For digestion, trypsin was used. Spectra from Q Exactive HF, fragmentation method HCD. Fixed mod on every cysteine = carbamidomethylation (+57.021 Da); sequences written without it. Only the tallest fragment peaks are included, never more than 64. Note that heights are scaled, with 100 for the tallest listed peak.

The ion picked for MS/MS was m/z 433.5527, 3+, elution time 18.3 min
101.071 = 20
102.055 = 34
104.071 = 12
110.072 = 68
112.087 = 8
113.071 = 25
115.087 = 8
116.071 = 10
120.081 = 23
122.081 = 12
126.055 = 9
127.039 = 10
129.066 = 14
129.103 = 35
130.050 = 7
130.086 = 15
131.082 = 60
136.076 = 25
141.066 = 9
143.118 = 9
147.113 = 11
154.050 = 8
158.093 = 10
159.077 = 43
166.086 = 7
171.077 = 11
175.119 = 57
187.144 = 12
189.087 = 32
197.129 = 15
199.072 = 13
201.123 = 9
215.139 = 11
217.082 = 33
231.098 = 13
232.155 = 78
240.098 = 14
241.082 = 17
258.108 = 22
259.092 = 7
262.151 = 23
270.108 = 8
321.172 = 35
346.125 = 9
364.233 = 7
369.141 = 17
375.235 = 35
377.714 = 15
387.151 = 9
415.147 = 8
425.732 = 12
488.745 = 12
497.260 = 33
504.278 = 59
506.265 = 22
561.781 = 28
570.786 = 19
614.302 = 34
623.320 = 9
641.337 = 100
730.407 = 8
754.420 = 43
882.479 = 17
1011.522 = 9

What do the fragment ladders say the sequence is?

Precursor m/z 433.5527 at 3+ works out to 1297.636 Da neutral mass.

The y series is read from the C-terminus and starts from water plus a proton (19.018):
y1 175.119: +156.101 = R
y2 262.151: +87.032 = S
y3 375.235: +113.084 = L/I
y4 504.278: +129.043 = E
y5 641.337: +137.059 = H
y6 754.420: +113.083 = L/I
y7 882.479: +128.059 = Q
y8 1011.522: +129.043 = E
From the final y ion to the whole peptide (MH+): 287.12 = a gap that could be T + W

Together the steps give [gap 287.12]EQLHELSR, with each open stretch written as its mass. L is written for L/I.

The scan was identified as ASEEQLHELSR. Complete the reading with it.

ASE weighs 287.112, for the gap of 287.12.
The peptide's calculated mass is 1297.626 Da.

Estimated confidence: very strong
Peak identities: 641.337 y5, 110.072 Imm-H, 131.082 a2, 504.278 y4, 175.119 y1, 159.077 b2, 754.420 y6, 375.235 y3, 321.172 y5(2+), 102.055 Imm-E, 614.302 y10(2+), 497.260 y8-H2O(2+), 217.082 internal SE, 189.087 internal SE-CO, 561.781 y9-H2O(2+), 262.151 y2, 506.265 y8(2+), 258.108 internal EQ, 101.071 Imm-Q, 570.786 y9(2+), 882.479 y7, 241.082 internal EE-H2O, 369.141 internal EEQ-H2O, 377.714 y6(2+), 240.098 internal EQ-H2O, 199.072 internal SE-H2O, 231.098 internal EE-CO, 158.093 y1-NH3, 623.320 y5-H2O, 201.123 internal LS, 387.151 internal EEQ, 141.066 b2-H2O, 346.125 internal SEE, 1011.522 y8, 112.087 Imm-R-NH3, 270.108 b3-H2O, 259.092 internal EE